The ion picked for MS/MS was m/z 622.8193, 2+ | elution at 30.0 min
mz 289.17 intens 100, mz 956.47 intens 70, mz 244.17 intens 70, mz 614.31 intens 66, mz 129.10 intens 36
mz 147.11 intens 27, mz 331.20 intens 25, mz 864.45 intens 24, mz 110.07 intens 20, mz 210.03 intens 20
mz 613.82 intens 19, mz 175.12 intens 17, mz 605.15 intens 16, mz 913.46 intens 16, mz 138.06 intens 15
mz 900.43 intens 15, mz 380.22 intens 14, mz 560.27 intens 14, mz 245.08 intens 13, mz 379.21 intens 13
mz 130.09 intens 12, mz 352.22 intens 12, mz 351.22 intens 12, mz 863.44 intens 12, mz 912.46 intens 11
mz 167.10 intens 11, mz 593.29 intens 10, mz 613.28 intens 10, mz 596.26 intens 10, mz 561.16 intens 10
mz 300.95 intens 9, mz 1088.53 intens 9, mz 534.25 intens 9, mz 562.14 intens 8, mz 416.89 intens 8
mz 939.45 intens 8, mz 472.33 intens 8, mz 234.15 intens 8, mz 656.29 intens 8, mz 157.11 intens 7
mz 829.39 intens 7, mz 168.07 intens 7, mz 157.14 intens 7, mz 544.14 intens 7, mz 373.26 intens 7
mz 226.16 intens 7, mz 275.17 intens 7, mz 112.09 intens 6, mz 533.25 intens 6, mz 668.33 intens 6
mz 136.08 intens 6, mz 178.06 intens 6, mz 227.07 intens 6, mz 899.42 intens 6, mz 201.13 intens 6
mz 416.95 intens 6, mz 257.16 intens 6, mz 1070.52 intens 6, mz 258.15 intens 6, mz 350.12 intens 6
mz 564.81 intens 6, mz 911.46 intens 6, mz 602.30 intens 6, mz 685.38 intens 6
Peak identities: 175.12 y1, 289.17 y3, 685.38 y7, 1088.53 y11, 560.27 b5, 956.47 b9, 1070.52 b11, 157.11 y1-H2O, 939.45 b9-NH3, 613.82 prec-H2O^2, 614.31 prec-NH3^2, 112.09 immonium R-NH3
Sequences that fit:
1. RMSANPIAN[Deamidated]GGR, probability 60%
Measured neutral mass: 1243.624 Da

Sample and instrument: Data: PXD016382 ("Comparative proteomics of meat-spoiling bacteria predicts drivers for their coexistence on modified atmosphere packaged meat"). Recorded for this sample: material: bacterial cells; medium: meat simulation medium; time: exponential growth phase. Enzyme: trypsin. Recorded with HCD fragmentation (instrument: Q Exactive HF-X).